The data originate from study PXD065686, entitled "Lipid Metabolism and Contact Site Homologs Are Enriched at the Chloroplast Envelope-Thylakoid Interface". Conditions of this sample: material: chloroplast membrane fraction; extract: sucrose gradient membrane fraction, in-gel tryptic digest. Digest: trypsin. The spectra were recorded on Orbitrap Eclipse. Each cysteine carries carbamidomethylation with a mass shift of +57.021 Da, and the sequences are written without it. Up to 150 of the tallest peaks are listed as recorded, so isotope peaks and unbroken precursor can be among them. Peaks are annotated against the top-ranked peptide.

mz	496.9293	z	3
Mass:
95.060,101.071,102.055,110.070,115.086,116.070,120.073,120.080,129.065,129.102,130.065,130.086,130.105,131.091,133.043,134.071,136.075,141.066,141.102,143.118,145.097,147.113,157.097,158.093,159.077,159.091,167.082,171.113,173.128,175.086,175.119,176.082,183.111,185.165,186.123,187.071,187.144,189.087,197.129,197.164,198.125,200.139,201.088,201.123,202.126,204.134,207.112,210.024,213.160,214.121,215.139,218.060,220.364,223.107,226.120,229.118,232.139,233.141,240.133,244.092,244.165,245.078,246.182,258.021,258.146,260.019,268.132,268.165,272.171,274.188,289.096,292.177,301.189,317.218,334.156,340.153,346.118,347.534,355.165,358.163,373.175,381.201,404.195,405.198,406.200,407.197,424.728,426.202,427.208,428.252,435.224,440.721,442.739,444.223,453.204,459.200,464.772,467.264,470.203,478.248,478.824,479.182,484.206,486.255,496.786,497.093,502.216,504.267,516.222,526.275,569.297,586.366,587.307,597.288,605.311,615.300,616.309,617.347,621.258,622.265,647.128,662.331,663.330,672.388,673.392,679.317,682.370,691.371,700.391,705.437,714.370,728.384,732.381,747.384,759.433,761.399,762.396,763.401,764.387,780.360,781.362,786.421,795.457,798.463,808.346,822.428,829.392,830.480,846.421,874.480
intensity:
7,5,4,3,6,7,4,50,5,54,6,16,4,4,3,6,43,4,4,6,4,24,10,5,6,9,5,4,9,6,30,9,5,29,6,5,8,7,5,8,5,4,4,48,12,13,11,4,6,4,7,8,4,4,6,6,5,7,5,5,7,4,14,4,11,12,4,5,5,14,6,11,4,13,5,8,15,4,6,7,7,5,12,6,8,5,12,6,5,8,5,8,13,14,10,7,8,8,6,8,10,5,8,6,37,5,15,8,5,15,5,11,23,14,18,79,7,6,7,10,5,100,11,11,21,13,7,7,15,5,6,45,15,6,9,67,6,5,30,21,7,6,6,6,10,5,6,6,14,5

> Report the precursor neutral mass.
1487.766 Da; that is (m/z − 1.00728) times 3.

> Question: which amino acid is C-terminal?
Lysine [K].

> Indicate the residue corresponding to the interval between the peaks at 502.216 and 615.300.
Subtraction gives 113.084, which matches the residue mass of leucine or isoleucine (L/I) (113.084).

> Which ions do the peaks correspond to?
147.113 is y1 +K, 204.134 is y2 +G, 317.218 is y3 +L, 605.311 is y5 +CQ, 662.331 is y6 +G, 761.399 is y7 +V, 381.201 is y7++, 874.480 is y8 +I, 258.146 is b2 +KE, 373.175 is b3 +D, 502.216 is b4 +E, 615.300 is b5 +I, 728.384 is b6 +I, 442.739 is b8++ +VG, 129.102 is y1-H2O, 130.086 is y1-NH3, 186.123 is y2-H2O, 428.252 is y4-NH3, 240.133 is b2-H2O, 355.165 is b3-H2O, 484.206 is b4-H2O, 597.288 is b5-H2O, 587.307 is a5, 700.391 is a6, 340.153 is int. DEI-H2O, 346.118 is int. GCQ, 358.163 is int. DEI, 459.200 is int. GCQL, 101.071 is imm. Q, 102.055 is imm. E, 133.043 is imm. C(cam), 130.105 is y1-H2O isotope, 131.091 is y1-NH3 isotope, 616.309 is b5 isotope, 663.330 is y6 isotope, 762.396 is y7 isotope, 763.401 is y7 2nd isotope

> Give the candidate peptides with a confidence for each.
1. KEDEIIVGCQLGK 0.99

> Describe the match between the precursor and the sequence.
With a calculated m/z of 496.9291, the error comes to +0.5 ppm.

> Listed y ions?
y1, y2, y3, y5, y6, y7 and y8.

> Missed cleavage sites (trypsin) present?
1 in total, after K1.

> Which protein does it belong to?
Rhodanese domain-containing protein (KIW84_024407, A0A9D4YGF7, Pisum sativum), residues 137 to 149.